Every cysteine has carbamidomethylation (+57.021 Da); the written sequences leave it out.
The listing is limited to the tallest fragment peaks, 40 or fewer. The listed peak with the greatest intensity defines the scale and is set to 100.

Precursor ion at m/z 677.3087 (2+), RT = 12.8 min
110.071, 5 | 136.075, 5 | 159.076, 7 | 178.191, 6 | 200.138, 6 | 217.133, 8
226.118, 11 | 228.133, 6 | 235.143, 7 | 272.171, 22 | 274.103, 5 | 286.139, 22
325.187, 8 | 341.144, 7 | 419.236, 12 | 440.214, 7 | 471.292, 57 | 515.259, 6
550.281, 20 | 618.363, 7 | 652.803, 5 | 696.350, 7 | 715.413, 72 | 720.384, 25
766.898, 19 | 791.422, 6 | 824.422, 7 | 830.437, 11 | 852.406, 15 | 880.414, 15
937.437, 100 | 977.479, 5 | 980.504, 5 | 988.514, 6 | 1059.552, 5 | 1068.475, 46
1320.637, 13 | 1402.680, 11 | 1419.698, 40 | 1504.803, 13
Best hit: GDIMGCGIMFPR
Est. probability: 99%
Mods: only the fixed ones
Calculated monoisotopic mass: 1352.6039 Da
Mass error: -0.8 ppm
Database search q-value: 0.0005
Precursor neutral mass: 1352.603 Da
Stretches of unproven order: G1-I3, G7-I8, P11-R12
Fragment ions: 272.17 (y2 +PR); 419.24 (y3 +F); 550.28 (y4 +M); 720.38 (y6 +GI); 880.41 (y7 +C); 937.44 (y8 +G); 1068.48 (y9 +M); 286.14 (b3 +GDI)

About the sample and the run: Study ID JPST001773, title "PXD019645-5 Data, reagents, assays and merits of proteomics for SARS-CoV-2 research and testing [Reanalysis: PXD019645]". Cell lysate digested and fractionated offline (about 48 fractions); fractions analysed by LC-MS/MS on an Orbitrap Fusion Lumos, processed with MaxQuant. Enzymatic digestion was performed using trypsin. Spectra were acquired on Orbitrap Fusion Lumos.